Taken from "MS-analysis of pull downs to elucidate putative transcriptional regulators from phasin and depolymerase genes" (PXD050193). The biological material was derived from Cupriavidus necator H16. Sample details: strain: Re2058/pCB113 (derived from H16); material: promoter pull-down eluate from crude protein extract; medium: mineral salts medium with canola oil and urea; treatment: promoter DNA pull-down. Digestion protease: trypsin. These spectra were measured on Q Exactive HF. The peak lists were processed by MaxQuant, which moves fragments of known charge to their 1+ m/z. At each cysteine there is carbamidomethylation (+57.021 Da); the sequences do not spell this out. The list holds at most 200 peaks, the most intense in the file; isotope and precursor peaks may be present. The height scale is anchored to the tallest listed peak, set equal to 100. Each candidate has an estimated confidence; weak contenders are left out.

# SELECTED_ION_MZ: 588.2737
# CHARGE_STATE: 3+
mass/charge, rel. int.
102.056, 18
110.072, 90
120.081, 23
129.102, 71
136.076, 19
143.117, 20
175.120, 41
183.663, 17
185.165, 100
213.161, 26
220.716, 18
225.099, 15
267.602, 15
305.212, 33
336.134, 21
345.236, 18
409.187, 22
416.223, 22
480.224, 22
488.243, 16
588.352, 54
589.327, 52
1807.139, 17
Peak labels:
* 102.056 = imm(E)
* 110.072 = imm(H)
* 175.120 = y1
* 185.165 = a2
* 213.161 = b2
* 225.099 = internal SH
* 409.187 = y3
* 416.223 = y4-CH4SO
* 480.224 = y4
Putative IDs: {"LVESHSWETDVASM(ox)R": "90%"}
Mods: oxidation on M14 | Elemental formula: C74H115N21O27S | Precursor error: +0.0 ppm | Bonds covered: 4 of 14 | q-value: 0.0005 | Precursor neutral mass: 1761.799 Da | Residues whose order the peaks leave open: L1-V2, E3-V11, S13-M14